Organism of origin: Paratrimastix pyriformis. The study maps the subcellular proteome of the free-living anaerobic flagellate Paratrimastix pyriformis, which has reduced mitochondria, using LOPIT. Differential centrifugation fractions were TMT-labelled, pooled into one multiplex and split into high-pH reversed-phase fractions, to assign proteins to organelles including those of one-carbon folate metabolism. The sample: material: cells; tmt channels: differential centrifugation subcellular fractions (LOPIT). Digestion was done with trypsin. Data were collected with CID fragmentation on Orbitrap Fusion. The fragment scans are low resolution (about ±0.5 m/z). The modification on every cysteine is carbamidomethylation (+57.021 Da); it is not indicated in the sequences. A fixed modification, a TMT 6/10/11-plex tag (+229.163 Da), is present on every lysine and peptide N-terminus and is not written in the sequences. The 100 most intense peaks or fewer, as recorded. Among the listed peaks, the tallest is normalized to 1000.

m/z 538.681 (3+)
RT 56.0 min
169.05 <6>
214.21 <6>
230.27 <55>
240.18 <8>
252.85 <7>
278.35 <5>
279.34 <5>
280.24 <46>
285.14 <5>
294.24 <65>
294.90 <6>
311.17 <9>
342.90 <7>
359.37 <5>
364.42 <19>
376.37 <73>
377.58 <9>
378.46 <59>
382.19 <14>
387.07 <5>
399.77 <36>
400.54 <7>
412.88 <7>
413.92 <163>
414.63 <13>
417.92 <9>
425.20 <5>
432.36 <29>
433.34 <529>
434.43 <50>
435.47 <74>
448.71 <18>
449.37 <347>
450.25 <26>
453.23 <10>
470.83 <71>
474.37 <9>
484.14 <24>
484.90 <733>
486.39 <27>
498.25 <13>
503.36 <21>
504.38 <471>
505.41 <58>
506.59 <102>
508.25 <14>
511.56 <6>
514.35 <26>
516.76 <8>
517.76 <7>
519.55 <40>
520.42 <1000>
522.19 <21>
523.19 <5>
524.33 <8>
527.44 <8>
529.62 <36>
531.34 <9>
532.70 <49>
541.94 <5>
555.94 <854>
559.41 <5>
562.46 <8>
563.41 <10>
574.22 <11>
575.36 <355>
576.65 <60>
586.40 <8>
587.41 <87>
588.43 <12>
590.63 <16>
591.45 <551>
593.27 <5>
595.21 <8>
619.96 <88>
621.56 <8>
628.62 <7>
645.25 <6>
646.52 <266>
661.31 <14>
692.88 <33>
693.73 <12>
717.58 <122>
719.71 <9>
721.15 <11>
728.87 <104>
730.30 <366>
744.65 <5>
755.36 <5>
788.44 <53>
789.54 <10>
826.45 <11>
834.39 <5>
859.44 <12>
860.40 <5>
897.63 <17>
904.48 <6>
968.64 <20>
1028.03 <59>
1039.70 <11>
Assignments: 520.42 = b7++, 555.94 = b8++, 484.90 = b6++, 591.45 = b9++, 433.34 = y2, 504.38 = y3, 575.36 = y4, 449.37 = b5++, 646.52 = y5, 413.92 = b4++, 717.58 = y6, 619.96 = b10++, 587.41 = b1, 376.37 = y1, 294.24 = b1++, 378.46 = b3++, 505.41 = y3 isotope, 788.44 = y7, 434.43 = y2 isotope, 486.39 = y3-H2O, 514.35 = y10++, 588.43 = b1 isotope, 789.54 = y7 isotope
Matches:
1. KPAAAAAAAGK 99%
Molecular formula: C64[13C]12H131N16[15N]3O18
Calculated mass: 1613.0233 Da
Share of listed intensity explained: 77%
Species: Paratrimastix pyriformis